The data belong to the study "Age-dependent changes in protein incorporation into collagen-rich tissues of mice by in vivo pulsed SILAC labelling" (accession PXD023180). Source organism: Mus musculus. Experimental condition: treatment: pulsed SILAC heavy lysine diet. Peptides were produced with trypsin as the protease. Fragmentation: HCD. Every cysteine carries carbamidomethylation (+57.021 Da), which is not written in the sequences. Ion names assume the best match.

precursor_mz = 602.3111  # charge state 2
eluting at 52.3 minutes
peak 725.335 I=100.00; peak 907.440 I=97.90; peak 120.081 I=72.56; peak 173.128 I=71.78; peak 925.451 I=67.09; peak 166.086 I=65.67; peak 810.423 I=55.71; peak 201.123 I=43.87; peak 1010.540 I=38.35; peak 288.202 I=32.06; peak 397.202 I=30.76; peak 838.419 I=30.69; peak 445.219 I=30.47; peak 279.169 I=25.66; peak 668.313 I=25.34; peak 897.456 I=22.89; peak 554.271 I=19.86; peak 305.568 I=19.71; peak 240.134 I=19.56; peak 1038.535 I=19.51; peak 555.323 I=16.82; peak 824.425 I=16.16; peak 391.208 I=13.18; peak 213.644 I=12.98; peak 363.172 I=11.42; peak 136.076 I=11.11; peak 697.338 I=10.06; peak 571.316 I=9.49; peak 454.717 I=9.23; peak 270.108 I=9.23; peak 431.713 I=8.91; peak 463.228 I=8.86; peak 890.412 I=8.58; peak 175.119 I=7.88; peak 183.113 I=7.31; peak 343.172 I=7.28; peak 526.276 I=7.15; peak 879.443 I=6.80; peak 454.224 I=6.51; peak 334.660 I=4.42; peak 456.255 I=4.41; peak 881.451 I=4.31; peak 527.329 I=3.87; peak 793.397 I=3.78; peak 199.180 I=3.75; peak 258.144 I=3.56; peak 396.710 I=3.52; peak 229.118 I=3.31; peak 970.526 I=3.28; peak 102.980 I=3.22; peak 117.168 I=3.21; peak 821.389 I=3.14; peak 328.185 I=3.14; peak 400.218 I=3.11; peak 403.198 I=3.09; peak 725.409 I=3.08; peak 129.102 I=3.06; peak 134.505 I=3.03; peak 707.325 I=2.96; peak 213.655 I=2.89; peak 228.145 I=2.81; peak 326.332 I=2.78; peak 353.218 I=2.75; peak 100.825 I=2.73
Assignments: 166.086 [y1 +F] | 279.169 [y2 +L] | 228.145 [b2 +RA] | 391.208 [b3 +Y] | 554.271 [b4 +Y] | 668.313 [b5 +N] | 334.660 [b5++] | 725.335 [b6 +G] | 363.172 [b6++] | 838.419 [b7 +I] | 925.451 [b8 +S] | 463.228 [b8++] | 1038.535 [b9 +L] | 707.325 [b6-H2O] | 821.389 [b7-NH3] | 907.440 [b8-H2O] | 454.224 [b8-H2O++] | 454.717 [b8-NH3++] | 526.276 [a4] | 697.338 [a6] | 810.423 [a7] | 897.456 [a8] | 1010.540 [a9] | 173.128 [int. IS-CO] | 183.113 [int. IS-H2O] | 201.123 [int. IS] | 240.134 [int. GIS-H2O] | 258.144 [int. GIS] | 120.081 [Imm-F] | 136.076 [Imm-Y]
Peptide call: RAYYNGISLF (confidence 99%)
Formula: C57H82N14O15 | Theoretical neutral mass: 1202.6084 Da | Precursor error: -0.6 ppm | Matched intensity: 76% | Cleavages seen: 8 of 9 | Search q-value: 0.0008 | From protein: Biglycan (Bgn, P28653) | Position in protein: 330-339 | Organism: Mus musculus | Residues the ladder does not order: R1-A2